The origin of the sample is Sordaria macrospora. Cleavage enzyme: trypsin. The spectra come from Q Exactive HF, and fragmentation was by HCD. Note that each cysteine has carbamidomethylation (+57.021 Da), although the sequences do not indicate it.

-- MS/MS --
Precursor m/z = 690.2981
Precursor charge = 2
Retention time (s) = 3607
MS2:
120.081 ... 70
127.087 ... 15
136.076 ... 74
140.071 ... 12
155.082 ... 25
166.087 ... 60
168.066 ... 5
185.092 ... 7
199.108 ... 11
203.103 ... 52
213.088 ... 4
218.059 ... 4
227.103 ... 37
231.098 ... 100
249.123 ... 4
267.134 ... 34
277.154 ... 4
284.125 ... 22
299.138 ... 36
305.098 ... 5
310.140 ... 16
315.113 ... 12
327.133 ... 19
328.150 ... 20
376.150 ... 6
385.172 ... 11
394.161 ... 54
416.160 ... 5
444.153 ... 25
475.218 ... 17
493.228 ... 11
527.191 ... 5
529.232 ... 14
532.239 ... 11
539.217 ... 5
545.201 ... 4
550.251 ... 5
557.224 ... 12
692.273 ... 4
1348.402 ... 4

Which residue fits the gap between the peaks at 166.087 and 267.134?
It works out to 101.047, which fits threonine (T) (residue mass 101.048).

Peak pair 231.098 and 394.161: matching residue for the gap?
Between the peaks lies a gap of 163.063, matching tyrosine (Y), for which the residue mass is 163.063.

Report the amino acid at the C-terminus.
Phenylalanine, F.

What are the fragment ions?
120.081 -> Imm-F | 127.087 -> int(GP-CO) | 136.076 -> Imm-Y | 155.082 -> int(GP) | 166.087 -> y(1) | 199.108 -> int(PE-CO) | 203.103 -> a(2) | 213.088 -> b(2)-H2O | 218.059 -> int(CG) | 227.103 -> int(PE) | 231.098 -> b(2) | 249.123 -> y(2)-H2O | 267.134 -> y(2) | 277.154 -> int(YI) | 284.125 -> int(GPE) | 299.138 -> int(YY-CO) | 310.140 -> int(PET-H2O) | 315.113 -> int(CGP) | 327.133 -> int(YY) | 328.150 -> int(PET) | 376.150 -> b(3)-H2O | 385.172 -> int(GPET) | 394.161 -> b(3) | 444.153 -> int(CGPE) | 475.218 -> y(4)-H2O | 493.228 -> y(4) | 529.232 -> a(4) | 532.239 -> y(5)-H2O | 539.217 -> b(4)-H2O | 550.251 -> y(5) | 557.224 -> b(4) | 692.273 -> y(6)-H2O

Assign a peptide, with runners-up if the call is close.
TEYYICGPETF
Conf.: 0.99